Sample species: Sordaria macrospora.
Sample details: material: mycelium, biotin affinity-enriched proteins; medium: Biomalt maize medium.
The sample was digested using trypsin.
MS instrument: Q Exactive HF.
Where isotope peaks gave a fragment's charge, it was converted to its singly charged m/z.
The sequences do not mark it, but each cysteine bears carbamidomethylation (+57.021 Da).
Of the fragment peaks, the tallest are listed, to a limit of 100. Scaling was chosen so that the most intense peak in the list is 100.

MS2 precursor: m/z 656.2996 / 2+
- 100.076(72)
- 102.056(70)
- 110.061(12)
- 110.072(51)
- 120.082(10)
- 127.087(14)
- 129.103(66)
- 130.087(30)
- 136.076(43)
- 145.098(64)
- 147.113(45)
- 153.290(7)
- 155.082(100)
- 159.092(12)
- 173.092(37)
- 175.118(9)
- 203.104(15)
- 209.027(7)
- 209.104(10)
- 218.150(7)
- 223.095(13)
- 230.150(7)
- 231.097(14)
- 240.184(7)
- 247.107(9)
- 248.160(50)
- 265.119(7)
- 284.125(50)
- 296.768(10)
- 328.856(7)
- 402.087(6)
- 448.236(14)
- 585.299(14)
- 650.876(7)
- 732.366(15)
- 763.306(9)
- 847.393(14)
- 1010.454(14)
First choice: ATEYDFHAETK
Confidence: 90%
Alternative assignments: none
Modifications: none
Elemental formula: C58H82N14O21
Calculated mass: 1310.5779 Da
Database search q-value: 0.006
Protein match: phosphoinositide 5-phosphatase (SMACR_04575, A0A8S9A3I8)
Protein's organism: Sordaria macrospora
Matched peaks: y1+ 147.113; y2+ 248.160; y4+ 448.236; y5+ 585.299; y6+ 732.366; y7+ 847.393; y8+ 1010.454; b2+ 173.092; y1-H2O+ 129.103; y1-NH3+ 130.087; y2-H2O+ 230.150; b2-H2O+ 155.082; b3-H2O+ 284.125; a2+ 145.098; internal TE-CO 203.104; internal HA 209.104; internal TE 231.097; immonium E 102.056; immonium H 110.072; immonium F 120.082; immonium Y 136.076